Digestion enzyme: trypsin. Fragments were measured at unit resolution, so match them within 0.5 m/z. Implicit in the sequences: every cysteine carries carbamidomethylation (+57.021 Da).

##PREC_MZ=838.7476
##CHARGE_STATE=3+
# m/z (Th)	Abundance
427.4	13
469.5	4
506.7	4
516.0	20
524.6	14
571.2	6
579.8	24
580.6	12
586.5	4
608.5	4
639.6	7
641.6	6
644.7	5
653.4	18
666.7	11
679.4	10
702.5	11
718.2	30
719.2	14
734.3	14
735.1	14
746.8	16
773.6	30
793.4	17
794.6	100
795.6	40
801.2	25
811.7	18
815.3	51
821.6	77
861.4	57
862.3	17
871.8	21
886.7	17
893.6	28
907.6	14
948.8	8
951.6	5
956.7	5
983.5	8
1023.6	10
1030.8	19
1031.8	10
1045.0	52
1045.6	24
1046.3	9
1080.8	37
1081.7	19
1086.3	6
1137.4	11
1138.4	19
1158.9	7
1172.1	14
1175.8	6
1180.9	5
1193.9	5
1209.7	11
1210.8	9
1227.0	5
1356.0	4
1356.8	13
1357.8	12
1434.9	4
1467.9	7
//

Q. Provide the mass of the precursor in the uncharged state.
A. Neutral mass: 2513.221 Da; formula: (m/z − 1.00728) × 3.

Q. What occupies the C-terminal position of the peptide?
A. The residue is lysine (K).

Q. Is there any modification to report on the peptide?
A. Yes: a heavy SILAC label on R1 and a heavy SILAC label on K22.

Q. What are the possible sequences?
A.
#1 R(+10)TQIVADVHQFEGHIACDANSK(+8) 99%

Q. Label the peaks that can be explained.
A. 794.6 [b7] | 861.4 [y15 2+] | 1045.0 [b18 2+] | 815.3 [b14 2+] | 795.6 [b7 isotope] | 1080.8 [y10] | 773.6 [y7] | 718.2 [b12 2+] | 893.6 [b8] | 871.8 [b15 2+] | 516.0 [b9 2+] | 1081.7 [y10 isotope] | 1030.8 [b9] | 653.4 [b11 2+] | 811.7 [y14 2+] | 886.7 [y8] | 746.8 [b13 2+] | 734.3 [y13-H2O 2+] | 427.4 [y4] | 1356.8 [y12] | 1357.8 [y12 isotope] | 1137.4 [b20 2+] | 1209.7 [y11] | 702.5 [y6] | 1023.6 [y9] | 1031.8 [b9 isotope] | 1210.8 [y11 isotope] | 1467.9 [y13-NH3] | 1158.9 [b10] | 1180.9 [b21 2+] | 644.7 [b11-H2O 2+] | 608.5 [b5] | 1434.9 [b12]

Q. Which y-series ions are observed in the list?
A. y4, y6, y7, y8, y9, y10, y11, y12, y14 and y15.

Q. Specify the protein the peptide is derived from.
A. Uncharacterized protein (NWMN_1612, A0A0H3K914), residues 86 to 107.

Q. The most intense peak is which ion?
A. The ion b7 accounts for m/z 794.6: the first 7 residues (RTQIVAD), charge 1+.

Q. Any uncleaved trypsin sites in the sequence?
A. No site was missed.